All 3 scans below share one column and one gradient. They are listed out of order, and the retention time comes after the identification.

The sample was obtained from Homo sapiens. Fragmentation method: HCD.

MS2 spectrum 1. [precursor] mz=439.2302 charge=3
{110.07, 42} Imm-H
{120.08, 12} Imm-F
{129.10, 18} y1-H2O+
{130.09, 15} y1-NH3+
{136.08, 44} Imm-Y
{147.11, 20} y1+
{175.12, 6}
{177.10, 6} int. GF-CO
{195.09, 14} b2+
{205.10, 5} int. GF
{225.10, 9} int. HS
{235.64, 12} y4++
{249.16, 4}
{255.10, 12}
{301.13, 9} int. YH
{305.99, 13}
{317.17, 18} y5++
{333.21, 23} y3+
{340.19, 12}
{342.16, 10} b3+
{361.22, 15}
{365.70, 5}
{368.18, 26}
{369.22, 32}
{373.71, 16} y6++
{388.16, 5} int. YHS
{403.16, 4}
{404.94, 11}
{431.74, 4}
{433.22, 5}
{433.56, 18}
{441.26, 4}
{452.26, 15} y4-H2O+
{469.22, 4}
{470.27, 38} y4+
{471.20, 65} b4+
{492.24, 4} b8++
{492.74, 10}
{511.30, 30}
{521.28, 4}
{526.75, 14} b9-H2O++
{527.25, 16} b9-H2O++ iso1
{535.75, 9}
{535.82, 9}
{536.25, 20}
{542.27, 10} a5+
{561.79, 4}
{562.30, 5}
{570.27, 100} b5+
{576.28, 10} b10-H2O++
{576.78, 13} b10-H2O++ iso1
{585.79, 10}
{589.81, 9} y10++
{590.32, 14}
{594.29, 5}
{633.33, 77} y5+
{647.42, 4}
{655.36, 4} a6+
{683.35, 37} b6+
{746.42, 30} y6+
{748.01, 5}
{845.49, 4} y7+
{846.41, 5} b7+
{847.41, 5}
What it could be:
- HGFEVLYHSVK, probability 99%
tR = 40.0 min

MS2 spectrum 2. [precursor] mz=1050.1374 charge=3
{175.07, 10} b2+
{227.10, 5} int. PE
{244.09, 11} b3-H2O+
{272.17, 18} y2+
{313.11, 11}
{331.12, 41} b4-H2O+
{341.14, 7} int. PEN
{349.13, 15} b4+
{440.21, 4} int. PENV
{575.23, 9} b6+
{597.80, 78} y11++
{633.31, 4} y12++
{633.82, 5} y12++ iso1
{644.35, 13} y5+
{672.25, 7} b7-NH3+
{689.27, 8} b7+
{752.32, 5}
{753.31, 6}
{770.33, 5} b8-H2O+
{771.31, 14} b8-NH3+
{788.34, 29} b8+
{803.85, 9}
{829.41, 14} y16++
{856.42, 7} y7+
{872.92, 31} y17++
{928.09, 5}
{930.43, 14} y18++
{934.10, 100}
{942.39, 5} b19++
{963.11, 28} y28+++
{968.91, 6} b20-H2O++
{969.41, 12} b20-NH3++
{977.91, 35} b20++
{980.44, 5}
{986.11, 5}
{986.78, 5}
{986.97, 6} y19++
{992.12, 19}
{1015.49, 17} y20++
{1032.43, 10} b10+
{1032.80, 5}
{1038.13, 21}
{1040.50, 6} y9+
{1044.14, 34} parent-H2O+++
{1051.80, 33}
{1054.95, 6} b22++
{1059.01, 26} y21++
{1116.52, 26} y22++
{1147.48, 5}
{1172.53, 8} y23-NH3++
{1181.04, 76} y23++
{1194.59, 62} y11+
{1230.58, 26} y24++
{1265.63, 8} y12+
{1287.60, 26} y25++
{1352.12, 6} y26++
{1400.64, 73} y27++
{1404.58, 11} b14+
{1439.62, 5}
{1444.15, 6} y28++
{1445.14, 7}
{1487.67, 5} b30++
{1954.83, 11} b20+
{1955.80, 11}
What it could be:
- SSSSPENVEDSGLDSPSHAAPGPSPDSWVPR, probability 99%
tR = 46.7 min

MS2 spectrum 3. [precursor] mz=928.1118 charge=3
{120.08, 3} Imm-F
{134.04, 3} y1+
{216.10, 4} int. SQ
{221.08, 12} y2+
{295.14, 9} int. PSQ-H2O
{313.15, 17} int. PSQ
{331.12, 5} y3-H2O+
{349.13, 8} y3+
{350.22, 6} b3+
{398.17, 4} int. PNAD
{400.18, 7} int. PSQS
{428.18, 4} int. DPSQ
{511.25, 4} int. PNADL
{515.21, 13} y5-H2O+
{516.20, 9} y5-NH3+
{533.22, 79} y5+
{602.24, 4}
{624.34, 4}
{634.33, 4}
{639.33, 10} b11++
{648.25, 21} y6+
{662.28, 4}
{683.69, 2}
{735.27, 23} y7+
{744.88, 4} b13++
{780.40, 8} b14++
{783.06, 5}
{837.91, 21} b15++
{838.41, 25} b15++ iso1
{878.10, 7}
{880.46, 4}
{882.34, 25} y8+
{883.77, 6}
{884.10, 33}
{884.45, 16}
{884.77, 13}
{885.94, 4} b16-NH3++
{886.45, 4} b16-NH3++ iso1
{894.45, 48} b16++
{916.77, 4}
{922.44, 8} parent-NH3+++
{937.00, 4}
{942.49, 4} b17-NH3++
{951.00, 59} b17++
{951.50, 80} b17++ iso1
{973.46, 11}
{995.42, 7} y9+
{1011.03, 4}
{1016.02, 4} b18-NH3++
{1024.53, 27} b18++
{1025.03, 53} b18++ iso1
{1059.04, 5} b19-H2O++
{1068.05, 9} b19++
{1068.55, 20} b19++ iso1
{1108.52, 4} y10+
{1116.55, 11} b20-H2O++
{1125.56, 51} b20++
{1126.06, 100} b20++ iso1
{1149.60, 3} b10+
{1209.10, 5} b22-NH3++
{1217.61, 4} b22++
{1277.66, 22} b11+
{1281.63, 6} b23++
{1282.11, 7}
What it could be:
- LVHTTAIEHFQPNADLLFSDPSQSD, probability 99%
tR = 56.2 min